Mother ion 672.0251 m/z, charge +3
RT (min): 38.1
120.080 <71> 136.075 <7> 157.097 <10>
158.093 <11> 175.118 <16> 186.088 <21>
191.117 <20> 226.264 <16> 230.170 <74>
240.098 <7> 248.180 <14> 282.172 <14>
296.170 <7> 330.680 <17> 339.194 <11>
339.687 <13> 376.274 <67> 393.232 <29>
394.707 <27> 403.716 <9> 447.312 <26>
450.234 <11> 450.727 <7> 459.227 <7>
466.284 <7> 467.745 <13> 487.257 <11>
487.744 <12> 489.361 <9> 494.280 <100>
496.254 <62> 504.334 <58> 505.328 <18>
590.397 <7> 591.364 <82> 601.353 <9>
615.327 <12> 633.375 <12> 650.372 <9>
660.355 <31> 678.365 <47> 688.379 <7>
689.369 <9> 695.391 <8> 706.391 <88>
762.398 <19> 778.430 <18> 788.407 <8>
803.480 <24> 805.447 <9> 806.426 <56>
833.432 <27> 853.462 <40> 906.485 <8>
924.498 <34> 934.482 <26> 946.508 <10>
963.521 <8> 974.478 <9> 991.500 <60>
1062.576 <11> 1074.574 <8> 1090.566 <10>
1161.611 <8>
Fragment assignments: 376.274 [y1], 447.312 [y2], 504.334 [y3], 591.364 [y4], 706.391 [y5], 853.462 [y6], 924.498 [y7], 393.232 [b1], 494.280 [b2], 678.365 [b4], 806.426 [b5], 934.482 [b6], 991.500 [b7], 1090.566 [b8], 1161.611 [b9], 688.379 [y5-18], 689.369 [y5-17], 906.485 [y7-18], 1062.576 [y9-18], 660.355 [b4-18], 788.407 [b5-18], 974.478 [b7-17], 466.284 [a2], 650.372 [a4], 778.430 [a5], 157.097 [int. GV], 158.093 [int. QG-28], 186.088 [int. QG], 120.080 [imm(F)], 136.075 [imm(Y)], 230.170 [tag ion]
Candidates, best first: {"[TMT6plex]-YTPSQQGVAFN[Deamidated]SGAK[TMT6plex]": "confident, 99%"}
PTMs: a TMT 6/10/11-plex tag on the N-terminus, deamidation on N11 and a TMT 6/10/11-plex tag on K15
Elemental formula: C84[13C]8H142N20[15N]2O28
Precursor error: -1.9 ppm
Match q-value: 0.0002
Protein match: SNW domain-containing protein 1 (SNW1, Q13573)
Position in protein: 179-193
Organism: Homo sapiens
Stretches of unproven order: P3-S4

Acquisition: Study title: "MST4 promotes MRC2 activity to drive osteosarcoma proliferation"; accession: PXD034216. Sample: Homo sapiens. Sample details: strain: SaOS-2; material: osteosarcoma cells; tmt mix: MST4 overexpression and empty vector control, three replicates each. Enzyme: trypsin. Instrument: Orbitrap Fusion, HCD.